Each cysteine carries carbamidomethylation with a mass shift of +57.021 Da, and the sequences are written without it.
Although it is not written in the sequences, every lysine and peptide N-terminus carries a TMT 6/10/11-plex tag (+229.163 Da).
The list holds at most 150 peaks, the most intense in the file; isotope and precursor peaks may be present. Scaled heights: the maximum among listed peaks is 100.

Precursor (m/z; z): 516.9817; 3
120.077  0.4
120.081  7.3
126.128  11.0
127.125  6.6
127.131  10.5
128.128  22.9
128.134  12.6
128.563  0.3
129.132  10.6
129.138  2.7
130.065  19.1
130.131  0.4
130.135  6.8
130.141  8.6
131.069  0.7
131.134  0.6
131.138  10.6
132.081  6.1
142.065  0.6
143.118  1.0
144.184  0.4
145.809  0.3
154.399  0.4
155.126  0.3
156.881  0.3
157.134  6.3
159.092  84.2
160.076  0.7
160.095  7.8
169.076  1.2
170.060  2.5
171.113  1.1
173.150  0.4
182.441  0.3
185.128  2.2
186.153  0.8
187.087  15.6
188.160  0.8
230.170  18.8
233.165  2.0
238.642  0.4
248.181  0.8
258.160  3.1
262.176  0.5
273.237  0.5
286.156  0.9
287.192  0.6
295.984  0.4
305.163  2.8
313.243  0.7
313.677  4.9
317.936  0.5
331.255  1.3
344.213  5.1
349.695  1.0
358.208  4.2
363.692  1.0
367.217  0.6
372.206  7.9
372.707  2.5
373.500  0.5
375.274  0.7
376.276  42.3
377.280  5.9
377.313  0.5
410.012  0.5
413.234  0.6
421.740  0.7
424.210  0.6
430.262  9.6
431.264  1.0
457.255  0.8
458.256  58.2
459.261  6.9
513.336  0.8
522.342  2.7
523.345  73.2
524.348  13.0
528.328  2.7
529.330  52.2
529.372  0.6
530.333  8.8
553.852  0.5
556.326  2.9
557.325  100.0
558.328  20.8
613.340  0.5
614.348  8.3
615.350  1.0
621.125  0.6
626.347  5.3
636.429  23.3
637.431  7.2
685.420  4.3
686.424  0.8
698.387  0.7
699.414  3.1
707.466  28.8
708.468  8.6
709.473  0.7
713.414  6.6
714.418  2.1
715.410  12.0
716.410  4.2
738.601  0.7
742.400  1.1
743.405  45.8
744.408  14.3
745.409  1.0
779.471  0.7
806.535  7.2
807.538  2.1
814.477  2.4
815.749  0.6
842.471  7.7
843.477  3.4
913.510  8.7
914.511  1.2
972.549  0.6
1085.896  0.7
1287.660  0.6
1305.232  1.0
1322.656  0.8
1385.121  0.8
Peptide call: GGNVWVALFK
Assignment confidence: 0.99
PTMs: only the fixed ones | Molecular formula: C69[13C]8H119N15[15N]2O16 | Theoretical neutral mass: 1547.9230 Da | Intensity explained: 85% | Cleavages seen: 9 of 9 | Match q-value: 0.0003 | Protein match: Collagen alpha-1(VIII) chain (COL8A1, P27658) | Location: 671-680 | Neutral mass: 1547.923 Da
Labelled peaks: 120.08 imm. F, 126.13 reporter, 127.13 reporter, 127.13 reporter, 128.13 reporter, 128.13 reporter, 129.13 reporter, 129.14 reporter, 130.13 reporter, 130.14 reporter, 130.14 reporter, 131.13 reporter, 131.14 reporter, 143.12 int VA-CO, 157.13 int AL-CO, 159.09 imm. W, 160.10 imm. W iso1, 171.11 int VA, 185.13 int AL, 230.17 intact tag, 258.16 int VW-CO, 262.18 y(2)++, 286.16 int VW, 287.19 b(1), 344.21 b(2), 376.28 y(1), 377.28 y(1) iso1, 430.26 a(3), 431.26 int VALF, 458.26 b(3), 459.26 b(3) iso1, 523.35 y(2), 524.35 y(2) iso1, 529.33 a(4), 530.33 a(4) iso1, 557.33 b(4), 558.33 b(4) iso1, 636.43 y(3), 637.43 y(3) iso1, 707.47 y(4), 708.47 y(4) iso1, 709.47 y(4) iso2, 715.41 a(5), 716.41 a(5) iso1, 743.41 b(5), 744.41 b(5) iso1, 745.41 b(5) iso2, 806.54 y(5), 807.54 y(5) iso1, 814.48 a(6), 842.47 b(6), 843.48 b(6) iso1, 913.51 b(7), 914.51 b(7) iso1

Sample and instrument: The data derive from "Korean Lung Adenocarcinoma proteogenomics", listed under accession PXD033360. This sample is of Homo sapiens origin. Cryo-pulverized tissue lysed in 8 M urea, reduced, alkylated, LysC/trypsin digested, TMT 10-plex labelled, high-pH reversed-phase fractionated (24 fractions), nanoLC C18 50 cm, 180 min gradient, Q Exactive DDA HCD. Sample conditions: material: lung tissue; clinical group: never-smoker lung adenocarcinoma without EGFR or ALK alteration; extract: tryptic peptides, high-pH reversed-phase fraction, global proteome; fraction: 5. The protease used was trypsin. Mass spectrometer Q Exactive, fragmentation HCD.